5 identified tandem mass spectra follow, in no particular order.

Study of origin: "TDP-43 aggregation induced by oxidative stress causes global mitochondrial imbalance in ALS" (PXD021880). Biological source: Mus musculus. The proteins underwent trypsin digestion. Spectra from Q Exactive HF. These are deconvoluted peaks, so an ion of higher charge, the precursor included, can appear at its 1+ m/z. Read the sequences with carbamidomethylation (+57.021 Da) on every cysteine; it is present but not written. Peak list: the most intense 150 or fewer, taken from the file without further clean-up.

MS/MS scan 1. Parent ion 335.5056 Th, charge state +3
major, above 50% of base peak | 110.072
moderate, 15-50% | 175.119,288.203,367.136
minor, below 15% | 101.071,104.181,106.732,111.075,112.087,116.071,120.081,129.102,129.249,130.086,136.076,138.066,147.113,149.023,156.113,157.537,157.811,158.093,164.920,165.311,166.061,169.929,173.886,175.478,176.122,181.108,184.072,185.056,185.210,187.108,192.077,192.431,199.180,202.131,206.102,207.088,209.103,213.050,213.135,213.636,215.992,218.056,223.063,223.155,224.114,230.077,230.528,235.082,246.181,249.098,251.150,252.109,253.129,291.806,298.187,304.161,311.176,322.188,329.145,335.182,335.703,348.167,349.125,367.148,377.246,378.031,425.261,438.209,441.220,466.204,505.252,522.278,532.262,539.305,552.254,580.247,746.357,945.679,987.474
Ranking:
1) HNDVNHLR (confidence 0.99)
Formula: C41H65N17O13
Neutral mass: 1003.495 Da
What each peak is: 110.07 = immonium H; 111.08 = immonium H isotope; 112.09 = immonium R-NH3; 158.09 = y1-NH3; 175.12 = y1; 176.12 = y1 isotope; 184.07 = b3++; 213.14 = y3++; 213.64 = y3++ isotope; 223.16 = internal HL-CO; 224.11 = a2; 230.08 = internal ND; 235.08 = b2-NH3; 251.15 = internal HL; 252.11 = b2; 288.20 = y2; 311.18 = y5-NH3++; 329.15 = internal NDV; 349.13 = b3-H2O; 367.14 = b3; 425.26 = y3; 438.21 = a4; 466.20 = b4; 522.28 = y4-NH3; 539.31 = y4; 552.25 = a5; 580.25 = b5

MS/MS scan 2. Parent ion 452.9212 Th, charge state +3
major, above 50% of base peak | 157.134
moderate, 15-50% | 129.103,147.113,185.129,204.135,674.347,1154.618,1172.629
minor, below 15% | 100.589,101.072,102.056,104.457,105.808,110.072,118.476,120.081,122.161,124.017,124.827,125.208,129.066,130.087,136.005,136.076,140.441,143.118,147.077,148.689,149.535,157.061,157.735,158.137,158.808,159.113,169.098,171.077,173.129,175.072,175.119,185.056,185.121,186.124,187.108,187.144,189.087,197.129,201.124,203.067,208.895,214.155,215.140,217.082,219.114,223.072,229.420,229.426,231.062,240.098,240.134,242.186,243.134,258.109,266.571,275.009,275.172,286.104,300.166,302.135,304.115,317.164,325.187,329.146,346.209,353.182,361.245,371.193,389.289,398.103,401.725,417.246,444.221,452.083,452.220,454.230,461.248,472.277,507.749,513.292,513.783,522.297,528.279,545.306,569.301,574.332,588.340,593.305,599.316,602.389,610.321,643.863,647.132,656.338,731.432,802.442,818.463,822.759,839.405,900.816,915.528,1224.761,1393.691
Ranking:
1) AIEQLKEQAAAGK (confidence 0.99)
Formula: C58H101N17O20
Neutral mass: 1355.742 Da
What each peak is: 101.07 = immonium Q; 102.06 = immonium E; 129.07 = internal AG; 129.10 = y1-H2O; 130.09 = y1-NH3; 147.11 = y1; 157.13 = a2; 158.14 = a2 isotope; 185.13 = b2; 186.12 = y2-H2O; 187.11 = y2-NH3; 204.14 = y2; 215.14 = internal IE-CO; 240.10 = internal EQ-H2O; 242.19 = internal LK; 243.13 = internal IE; 258.11 = internal EQ; 275.17 = y3; 329.15 = internal EQA; 346.21 = y4; 353.18 = internal IEQ-H2O; 371.19 = internal IEQ; 401.73 = y8++; 417.25 = y5; 513.29 = y10-H2O++; 513.78 = y10-NH3++; 522.30 = y10++; 528.28 = y6-NH3; 545.31 = y6; 656.34 = y7-H2O; 674.35 = y7; 802.44 = y8; 915.53 = y9; 1154.62 = y11-H2O; 1172.63 = y11

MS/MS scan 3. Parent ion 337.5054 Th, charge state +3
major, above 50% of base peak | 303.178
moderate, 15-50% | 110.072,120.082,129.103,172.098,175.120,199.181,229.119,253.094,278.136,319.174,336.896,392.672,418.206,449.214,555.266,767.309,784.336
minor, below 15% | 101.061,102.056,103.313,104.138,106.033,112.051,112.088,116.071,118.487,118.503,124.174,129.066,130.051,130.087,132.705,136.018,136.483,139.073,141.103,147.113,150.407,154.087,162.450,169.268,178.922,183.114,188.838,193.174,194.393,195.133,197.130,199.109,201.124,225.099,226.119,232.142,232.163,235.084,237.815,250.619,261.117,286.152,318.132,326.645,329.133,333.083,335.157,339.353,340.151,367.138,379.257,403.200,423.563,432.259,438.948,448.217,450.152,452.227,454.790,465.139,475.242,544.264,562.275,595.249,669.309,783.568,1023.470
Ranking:
1) LLDNHDQR (confidence 0.99)
Formula: C41H67N15O15
Neutral mass: 1009.494 Da
What each peak is: 110.07 = immonium H; 112.09 = immonium R-NH3; 175.12 = y1; 199.18 = a2; 201.12 = internal LD-CO; 225.10 = internal HD-CO; 229.12 = internal LD; 253.09 = internal HD; 278.14 = y4++; 286.15 = y2-NH3; 303.18 = y2; 326.65 = y5-NH3++; 335.16 = y5++; 367.14 = internal DNH; 392.67 = y6++; 418.21 = y3; 449.21 = y7++; 555.27 = y4; 669.31 = y5; 767.31 = y6-NH3; 784.34 = y6

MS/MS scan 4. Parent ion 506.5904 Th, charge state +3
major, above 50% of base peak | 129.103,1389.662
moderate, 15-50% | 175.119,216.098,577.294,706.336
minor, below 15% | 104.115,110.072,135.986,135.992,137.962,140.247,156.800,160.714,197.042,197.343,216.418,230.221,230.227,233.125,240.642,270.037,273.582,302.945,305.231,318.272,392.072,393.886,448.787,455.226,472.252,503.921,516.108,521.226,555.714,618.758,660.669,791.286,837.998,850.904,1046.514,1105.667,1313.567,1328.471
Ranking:
1) KSGAQPDKESTVDR (confidence 0.90)
Formula: C61H104N20O25
Neutral mass: 1516.749 Da
What each peak is: 175.12 = y1; 216.10 = internal SGA; 455.23 = b5-NH3; 472.25 = b5; 577.29 = y5; 706.34 = y6; 1046.51 = y9; 1389.66 = y13

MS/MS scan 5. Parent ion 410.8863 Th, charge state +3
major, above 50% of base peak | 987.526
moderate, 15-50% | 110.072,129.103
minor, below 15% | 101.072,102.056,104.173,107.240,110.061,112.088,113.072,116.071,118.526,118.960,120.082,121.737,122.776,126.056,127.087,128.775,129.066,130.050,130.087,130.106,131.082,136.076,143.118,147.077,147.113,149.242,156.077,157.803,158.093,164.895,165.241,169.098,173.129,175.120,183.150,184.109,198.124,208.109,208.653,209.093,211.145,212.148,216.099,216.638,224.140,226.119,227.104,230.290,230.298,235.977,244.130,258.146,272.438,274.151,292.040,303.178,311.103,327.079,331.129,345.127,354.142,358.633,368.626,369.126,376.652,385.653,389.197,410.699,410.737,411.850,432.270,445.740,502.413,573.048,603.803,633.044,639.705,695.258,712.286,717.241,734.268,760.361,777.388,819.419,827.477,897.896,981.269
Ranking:
1) DKPITEDRTR (confidence 0.99)
Formula: C50H87N17O19
Neutral mass: 1229.637 Da
What each peak is: 102.06 = immonium E; 112.09 = immonium R-NH3; 158.09 = y1-NH3; 175.12 = y1; 183.15 = internal PI-CO; 211.15 = internal PI; 212.15 = internal PI isotope; 216.64 = y3++; 226.12 = b2-H2O; 227.10 = b2-NH3; 244.13 = b2; 274.15 = y4++; 389.20 = y6++; 432.27 = y3; 445.74 = y7++; 760.36 = y6-NH3; 777.39 = y6; 987.53 = y8